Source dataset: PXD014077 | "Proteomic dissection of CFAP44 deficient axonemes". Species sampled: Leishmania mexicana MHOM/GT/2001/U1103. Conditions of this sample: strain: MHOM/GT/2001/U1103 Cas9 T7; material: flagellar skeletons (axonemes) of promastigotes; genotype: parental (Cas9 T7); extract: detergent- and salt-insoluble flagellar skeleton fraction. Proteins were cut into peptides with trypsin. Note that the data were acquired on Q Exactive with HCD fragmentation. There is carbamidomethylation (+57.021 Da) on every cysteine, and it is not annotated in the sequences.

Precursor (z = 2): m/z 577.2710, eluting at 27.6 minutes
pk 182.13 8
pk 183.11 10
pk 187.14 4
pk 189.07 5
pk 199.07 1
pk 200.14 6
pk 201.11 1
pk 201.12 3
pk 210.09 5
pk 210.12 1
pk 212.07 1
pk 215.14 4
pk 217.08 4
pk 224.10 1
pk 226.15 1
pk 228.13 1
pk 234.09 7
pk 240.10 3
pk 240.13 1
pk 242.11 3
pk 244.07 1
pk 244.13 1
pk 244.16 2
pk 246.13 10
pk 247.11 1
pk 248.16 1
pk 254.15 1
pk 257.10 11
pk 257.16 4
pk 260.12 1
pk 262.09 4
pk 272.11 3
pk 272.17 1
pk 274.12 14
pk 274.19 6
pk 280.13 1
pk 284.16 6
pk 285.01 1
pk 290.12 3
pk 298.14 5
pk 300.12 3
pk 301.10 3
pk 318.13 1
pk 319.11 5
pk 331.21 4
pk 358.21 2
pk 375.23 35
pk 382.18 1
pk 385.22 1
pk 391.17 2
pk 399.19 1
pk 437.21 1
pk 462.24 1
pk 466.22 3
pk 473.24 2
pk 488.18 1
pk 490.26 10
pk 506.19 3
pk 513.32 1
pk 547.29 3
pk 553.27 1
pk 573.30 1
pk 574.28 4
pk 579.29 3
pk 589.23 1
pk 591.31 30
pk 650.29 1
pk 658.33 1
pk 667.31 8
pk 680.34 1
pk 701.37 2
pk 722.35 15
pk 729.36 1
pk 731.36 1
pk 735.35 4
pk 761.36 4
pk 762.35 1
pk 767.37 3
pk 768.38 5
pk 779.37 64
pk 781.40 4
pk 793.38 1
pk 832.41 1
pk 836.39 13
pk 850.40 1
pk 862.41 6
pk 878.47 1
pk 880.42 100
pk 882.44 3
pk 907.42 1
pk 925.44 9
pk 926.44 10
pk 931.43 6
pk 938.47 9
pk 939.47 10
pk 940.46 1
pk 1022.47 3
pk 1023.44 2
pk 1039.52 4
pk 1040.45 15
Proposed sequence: LCTGMTDTVR
Probability: 99%
Formula: C45H80N14O17S2; Intensity explained: 64%; Bond coverage: 8 of 9; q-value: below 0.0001
Peaks accounted for:
y2	274.19
y3	375.23
y4	490.26
y5	591.31
y6	722.35
y7	779.37
y8	880.42
y9	1040.45
b2	274.12
y2-NH3	257.16
y3-NH3	358.21
y4-NH3	473.24
y5-H2O	573.30
y5-NH3	574.28
y7-H2O	761.36
y7-NH3	762.35
y8-H2O	862.41
a2	246.13
int TV-H2O	183.11
int GM	189.07
int TD-H2O	199.07
int TV	201.12
int TD	217.08
int CT-CO	234.09
int CT-H2O	244.07
int CT	262.09
int TGM-H2O	272.11
int TGM	290.12
int TDT-H2O	300.12
int CTG-H2O	301.10
int TDT	318.13
int CTG	319.11
int TGMT	391.17